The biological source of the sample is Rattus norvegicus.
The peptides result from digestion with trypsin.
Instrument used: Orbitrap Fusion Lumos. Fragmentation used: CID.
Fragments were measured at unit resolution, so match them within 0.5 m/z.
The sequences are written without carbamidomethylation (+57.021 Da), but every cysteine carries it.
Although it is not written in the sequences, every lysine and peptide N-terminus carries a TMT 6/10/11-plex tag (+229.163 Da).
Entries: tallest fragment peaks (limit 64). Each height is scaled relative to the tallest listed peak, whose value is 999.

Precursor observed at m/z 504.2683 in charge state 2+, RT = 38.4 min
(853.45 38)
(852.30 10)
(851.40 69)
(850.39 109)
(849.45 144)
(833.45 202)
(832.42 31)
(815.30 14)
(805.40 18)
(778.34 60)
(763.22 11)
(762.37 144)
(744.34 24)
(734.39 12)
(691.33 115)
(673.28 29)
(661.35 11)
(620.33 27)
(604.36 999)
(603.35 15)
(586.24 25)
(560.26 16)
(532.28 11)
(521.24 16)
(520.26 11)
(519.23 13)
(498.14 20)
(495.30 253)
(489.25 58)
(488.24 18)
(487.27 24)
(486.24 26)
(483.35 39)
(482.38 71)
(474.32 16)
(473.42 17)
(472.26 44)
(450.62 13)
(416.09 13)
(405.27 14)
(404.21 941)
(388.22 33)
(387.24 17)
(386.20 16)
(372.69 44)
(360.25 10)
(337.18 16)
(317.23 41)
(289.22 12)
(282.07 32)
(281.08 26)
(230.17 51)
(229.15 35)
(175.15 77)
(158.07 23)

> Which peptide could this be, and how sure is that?
SATDSAAR (confidence 99%)

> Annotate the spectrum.
175.15 is y1, 404.21 is y4, 620.33 is y6, 388.22 is b2, 489.25 is b3, 604.36 is b4, 762.37 is b6, 833.45 is b7, 158.07 is y1-NH3, 229.15 is y2-NH3, 472.26 is b3-NH3, 586.24 is b4-H2O, 744.34 is b6-H2O, 691.33 is y7 or b5, 495.30 is precursor-H2O^2, 405.27 is y4+i, 473.42 is b3-NH3+i, 763.22 is b6+i

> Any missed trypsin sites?
None present.

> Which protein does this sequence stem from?
NADH dehydrogenase [ubiquinone] iron-sulfur protein 8, mitochondrial (Ndufs8, A0A8I6AL00), residues 79 to 86.

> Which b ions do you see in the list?
b2, b3, b4, b6 and b7.

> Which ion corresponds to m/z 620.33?
You are looking at y6 at m/z 620.33, which corresponds to the last 6 residues (TDSAAR), charge 1+.